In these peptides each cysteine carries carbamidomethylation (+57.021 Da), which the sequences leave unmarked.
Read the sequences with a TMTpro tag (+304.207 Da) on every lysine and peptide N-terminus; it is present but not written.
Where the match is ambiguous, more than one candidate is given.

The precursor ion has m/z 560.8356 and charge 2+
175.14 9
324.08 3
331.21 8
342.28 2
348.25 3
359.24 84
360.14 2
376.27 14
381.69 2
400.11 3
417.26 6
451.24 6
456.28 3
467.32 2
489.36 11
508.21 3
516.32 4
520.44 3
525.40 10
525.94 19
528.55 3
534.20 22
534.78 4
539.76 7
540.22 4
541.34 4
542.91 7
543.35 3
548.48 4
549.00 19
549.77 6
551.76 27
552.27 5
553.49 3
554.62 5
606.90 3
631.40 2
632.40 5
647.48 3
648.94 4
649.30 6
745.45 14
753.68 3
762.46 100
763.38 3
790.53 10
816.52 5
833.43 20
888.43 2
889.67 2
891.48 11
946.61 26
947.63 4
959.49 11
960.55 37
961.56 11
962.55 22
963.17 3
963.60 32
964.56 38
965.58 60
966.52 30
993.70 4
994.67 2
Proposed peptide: ALASDAIR, 98%
Monoisotopic mass: 1119.6573 Da | Error: -0.5 ppm | Share of listed intensity explained: 42% | Bond coverage: 6 of 7
Matched peaks:
y1 175.14
y3-NH3 342.28
a1 348.25
y3 359.24
y3 iso1 360.14
b1 376.27
y4-H2O 456.28
b2 489.36
parent-H2O(2+) 551.76
y6 632.40
b4 647.48
y7 745.45
b5 762.46
b5 iso1 763.38
b6 833.43
b7 946.61
b7 iso1 947.63

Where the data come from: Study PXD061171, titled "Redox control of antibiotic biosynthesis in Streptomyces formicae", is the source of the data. The sample originates from Streptomyces formicae. The study examines how the formicamycin biosynthetic gene cluster in Streptomyces formicae is regulated by its pathway-specific regulators, including the redox-sensitive MarR-family repressor ForJ. Whole-cell proteomics compared wild type with a forJ deletion mutant grown on solid medium, using TMT16plex multiplexing with high-pH reversed-phase fractionation. The sample: material: whole-cell biomass; medium: SFM agar; time: 5 days growth. Protein cleavage by trypsin. Precursors were fragmented using CID; instrument: Orbitrap Eclipse. The fragment scans are low resolution (about ±0.5 m/z).